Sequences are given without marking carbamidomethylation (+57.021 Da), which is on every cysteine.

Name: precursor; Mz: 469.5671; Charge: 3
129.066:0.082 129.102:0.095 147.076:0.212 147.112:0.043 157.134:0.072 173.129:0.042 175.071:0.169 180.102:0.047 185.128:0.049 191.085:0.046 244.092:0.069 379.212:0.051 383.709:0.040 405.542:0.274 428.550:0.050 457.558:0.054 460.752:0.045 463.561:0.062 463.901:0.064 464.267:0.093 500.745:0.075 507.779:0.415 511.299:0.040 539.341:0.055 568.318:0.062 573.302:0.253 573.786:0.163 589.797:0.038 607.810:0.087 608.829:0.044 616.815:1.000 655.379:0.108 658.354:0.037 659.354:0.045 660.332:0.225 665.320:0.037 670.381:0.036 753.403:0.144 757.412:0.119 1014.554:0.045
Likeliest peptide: SSSMSGISMHRVK [high]
Mods: none
Chemical formula: C56H99N19O19S2
Calculated monoisotopic mass: 1405.6806 Da
Precursor mass error: -0.8 ppm
Neutral mass: 1405.679 Da
What each peak is: 616.815 y11++, 507.779 y9++, 573.302 y10++, 660.332 y12++, 147.076 a2, 175.071 b2, 757.412 y6, 129.102 y1-H2O, 464.267 y8++, 607.810 y11-H2O++, 244.092 b3-H2O, 463.561 prec-H2O+++, 539.341 y4, 379.212 y6++, 1014.554 y9, 147.112 y1, 670.381 y5

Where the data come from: The sample: run type: standard. Method used for fragmentation: HCD. Material: synthetic peptides.